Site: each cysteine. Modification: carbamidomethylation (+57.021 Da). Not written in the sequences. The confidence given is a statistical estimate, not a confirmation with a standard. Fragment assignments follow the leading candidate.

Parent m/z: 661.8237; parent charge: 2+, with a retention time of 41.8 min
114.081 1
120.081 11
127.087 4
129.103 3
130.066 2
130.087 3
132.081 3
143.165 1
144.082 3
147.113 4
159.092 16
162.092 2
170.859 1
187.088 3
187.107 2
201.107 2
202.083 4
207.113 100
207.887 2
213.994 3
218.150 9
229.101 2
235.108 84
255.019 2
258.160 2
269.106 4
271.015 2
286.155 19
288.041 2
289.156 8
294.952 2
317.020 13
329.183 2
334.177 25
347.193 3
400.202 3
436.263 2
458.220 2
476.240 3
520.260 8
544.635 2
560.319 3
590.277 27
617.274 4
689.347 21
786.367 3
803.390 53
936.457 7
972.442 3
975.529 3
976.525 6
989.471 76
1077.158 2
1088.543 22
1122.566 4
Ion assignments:
* 147.11 = y1
* 218.15 = y2
* 347.19 = y3
* 476.24 = y4
* 590.28 = y5
* 689.35 = y6
* 803.39 = y7
* 989.47 = y8
* 1088.54 = y9
* 235.11 = b2
* 334.18 = b3
* 520.26 = b4
* 129.10 = y1-H2O
* 130.09 = y1-NH3
* 329.18 = y3-H2O
* 458.22 = y4-H2O
* 786.37 = y7-NH3
* 972.44 = y8-NH3
* 617.27 = b5-NH3
* 207.11 = a2
* 258.16 = internal VW-CO
* 286.16 = internal VW
* 400.20 = internal VWN
* 120.08 = immonium F
* 159.09 = immonium W
Possible sequences: {"SFVWNVNEEAK": 0.99}
Elemental formula: C60H87N15O19
Precursor mass error: +2.0 ppm
Cleavages seen: 9 of 10
Neutral mass: 1321.633 Da
Residues the ladder does not order: S1-F2

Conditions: Taxon: Homo sapiens. The experiment used HCD for fragmentation.